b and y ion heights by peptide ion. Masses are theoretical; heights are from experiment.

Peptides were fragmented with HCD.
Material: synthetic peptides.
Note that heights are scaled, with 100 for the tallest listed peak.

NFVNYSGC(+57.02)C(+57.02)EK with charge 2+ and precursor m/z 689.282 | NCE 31
> 147.113 98 <y1>
> 262.119 100 <b2>
> 276.155 17 <y2>
> 361.187 76 <b3>
> 370.639 3 <y6²⁺>
> 436.186 18 <y3>
> 475.230 8 <b4>
> 509.192 1 <y8²⁺>
> 596.217 5 <y4>
> 638.293 12 <b5>
> 653.238 55 <y5>
> 725.325 4 <b6>
> 740.270 81 <y6>
> 782.347 2 <b7>
> 903.333 52 <y7>
> 942.377 3 <b8>
> 1017.376 93 <y8>
> 1116.445 50 <y9>

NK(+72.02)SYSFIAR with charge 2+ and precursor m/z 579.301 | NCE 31
> 175.119 23 <y1>
> 246.156 16 <y2>
> 315.166 51 <b2>
> 359.240 5 <y3>
> 402.198 9 <b3>
> 506.309 12 <y4>
> 522.280 4 <y8²⁺>
> 565.262 1 <b4>
> 593.341 26 <y5>
> 756.404 35 <y6>
> 799.362 1 <b6>
> 843.436 100 <y7>
> 912.446 1 <b7>
> 1043.552 1 <y8>

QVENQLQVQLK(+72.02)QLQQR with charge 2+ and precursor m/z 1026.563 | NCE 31
> 175.119 48 <y1>
> 228.134 18 <b2>
> 303.178 40 <y2>
> 357.177 14 <b3>
> 431.236 58 <y3>
> 471.220 24 <b4>
> 544.320 33 <y4>
> 599.278 17 <b5>
> 672.379 69 <y5>
> 712.362 23 <b6>
> 840.421 20 <b7>
> 872.495 54 <y6>
> 939.489 7 <b8>
> 939.508 7 <b15²⁺>
> 962.534 4 <y15²⁺>
> 985.579 47 <y7>
> 1067.548 3 <b9>
> 1113.637 100 <y8>
> 1180.632 1 <b10>
> 1212.706 78 <y9>
> 1340.765 73 <y10>
> 1380.748 2 <b11>
> 1453.849 44 <y11>
> 1581.907 3 <y12>
> 1621.891 1 <b13>
> 1695.950 3 <y13>
> 1749.949 1 <b14>
> 1824.993 9 <y14>

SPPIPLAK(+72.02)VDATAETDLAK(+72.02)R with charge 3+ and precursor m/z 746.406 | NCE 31
> 175.119 35 <y1>
> 185.092 71 <b2>
> 282.145 63 <b3>
> 375.235 37 <y2>
> 388.219 2 <y6²⁺>
> 395.229 100 <b4>
> 438.763 13 <b8²⁺>
> 446.272 62 <y3>
> 492.282 5 <b5>
> 545.811 11 <b10²⁺>
> 559.356 61 <y4>
> 581.329 1 <b11²⁺>
> 605.366 17 <b6>
> 631.815 5 <y11²⁺>
> 631.853 4 <b12²⁺>
> 674.383 65 <y5>
> 676.403 13 <b7>
> 681.349 1 <y12²⁺>
> 775.431 93 <y6>
> 781.407 1 <y13²⁺>
> 876.519 36 <b8>
> 896.472 1 <b17²⁺>
> 904.473 100 <y7>
> 921.994 6 <y16²⁺>
> 975.511 47 <y8>
> 975.587 19 <b9>
> 1076.558 29 <y9>
> 1090.614 6 <b10>
> 1147.595 5 <y10>
> 1161.651 8 <b11>
> 1262.622 15 <y11>
> 1333.736 1 <b13>
> 1361.691 3 <y12>

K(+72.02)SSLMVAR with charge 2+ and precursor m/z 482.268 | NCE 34
> 175.119 49 <y1>
> 246.156 14 <y2>
> 288.155 14 <b2>
> 345.224 13 <y3>
> 375.187 15 <b3>
> 476.265 27 <y4>
> 589.349 18 <y5>
> 676.381 96 <y6>
> 763.413 100 <y7>

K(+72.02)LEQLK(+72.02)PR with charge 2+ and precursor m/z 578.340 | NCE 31
> 175.119 16 <y1>
> 272.172 53 <y2>
> 286.158 3 <b4²⁺>
> 314.207 25 <b2>
> 357.219 2 <y5²⁺>
> 443.250 13 <b3>
> 472.288 20 <y3>
> 571.309 8 <b4>
> 585.372 18 <y4>
> 713.430 29 <y5>
> 842.473 100 <y6>
> 955.557 31 <y7>

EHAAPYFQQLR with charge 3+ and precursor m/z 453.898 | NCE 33
> 175.119 100 <y1>
> 253.622 2 <b5²⁺>
> 267.109 31 <b2>
> 272.664 2 <y4²⁺>
> 288.203 25 <y2>
> 338.146 46 <b3>
> 346.198 3 <y5²⁺>
> 409.183 75 <b4>
> 416.262 55 <y3>
> 506.236 23 <b5>
> 544.320 98 <y4>
> 669.299 35 <b6>
> 691.389 55 <y5>
> 816.367 3 <b7>
> 854.452 7 <y6>